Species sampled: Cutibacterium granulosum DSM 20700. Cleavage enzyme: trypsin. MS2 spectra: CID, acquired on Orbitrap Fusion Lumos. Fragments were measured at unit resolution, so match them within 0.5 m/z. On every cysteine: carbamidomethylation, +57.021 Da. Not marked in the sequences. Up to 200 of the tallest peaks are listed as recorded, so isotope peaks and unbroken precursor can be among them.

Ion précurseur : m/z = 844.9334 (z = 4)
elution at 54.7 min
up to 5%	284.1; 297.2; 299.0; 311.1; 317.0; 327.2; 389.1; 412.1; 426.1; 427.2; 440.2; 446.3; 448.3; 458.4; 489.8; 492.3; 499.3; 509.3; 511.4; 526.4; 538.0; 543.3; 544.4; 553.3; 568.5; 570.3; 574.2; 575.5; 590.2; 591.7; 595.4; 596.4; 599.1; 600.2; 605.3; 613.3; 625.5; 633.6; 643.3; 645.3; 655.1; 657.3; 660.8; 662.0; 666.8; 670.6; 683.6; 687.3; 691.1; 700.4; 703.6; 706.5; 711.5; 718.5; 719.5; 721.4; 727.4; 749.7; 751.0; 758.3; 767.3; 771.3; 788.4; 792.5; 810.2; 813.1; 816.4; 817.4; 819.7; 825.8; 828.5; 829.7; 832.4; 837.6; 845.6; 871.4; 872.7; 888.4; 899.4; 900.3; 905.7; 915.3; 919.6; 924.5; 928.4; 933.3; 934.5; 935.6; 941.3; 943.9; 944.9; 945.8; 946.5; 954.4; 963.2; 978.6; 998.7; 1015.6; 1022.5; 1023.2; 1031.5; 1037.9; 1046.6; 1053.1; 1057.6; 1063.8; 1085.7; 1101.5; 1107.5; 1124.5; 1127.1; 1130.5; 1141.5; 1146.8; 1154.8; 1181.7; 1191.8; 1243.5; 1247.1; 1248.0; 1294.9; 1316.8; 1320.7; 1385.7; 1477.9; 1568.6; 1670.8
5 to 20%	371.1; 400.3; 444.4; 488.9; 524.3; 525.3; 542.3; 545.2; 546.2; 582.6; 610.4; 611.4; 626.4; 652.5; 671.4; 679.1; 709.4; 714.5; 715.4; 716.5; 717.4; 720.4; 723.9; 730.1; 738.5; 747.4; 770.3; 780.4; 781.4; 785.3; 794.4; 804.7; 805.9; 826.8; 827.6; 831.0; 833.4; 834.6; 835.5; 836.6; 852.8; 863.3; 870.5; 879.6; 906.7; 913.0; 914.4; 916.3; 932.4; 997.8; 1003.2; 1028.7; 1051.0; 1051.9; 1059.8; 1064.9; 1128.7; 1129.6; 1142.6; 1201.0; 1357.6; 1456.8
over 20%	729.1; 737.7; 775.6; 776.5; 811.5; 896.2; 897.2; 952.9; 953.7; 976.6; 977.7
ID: QVSAGVTKDEMNNVLVAAGGDESKPVAVTFNTK
Assignment confidence: very strong
Modified residues: none; Formula: C144H238N40O51S; Monoisotopic mass: 3375.6980 Da; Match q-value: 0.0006; Observed mass: 3375.704 Da
What each peak is:
ion	m/z
y4	509.3
y5	610.4
y6	709.4
y7	780.4
y9	976.6
y9++	488.9
y11	1191.8
y12	1320.7
y15++	775.6
y18++	896.2
y19++	952.9
b6	542.3
b7	643.3
b10	1015.6
b14++	737.7
b24++	1201.0
b6-H2O	524.3
b6-NH3	525.3
b7-NH3	626.4
b16-H2O++	834.6
y31+++ or y21-NH3++	1051.0
b6-NH3 iso1	526.4
y7 iso1	781.4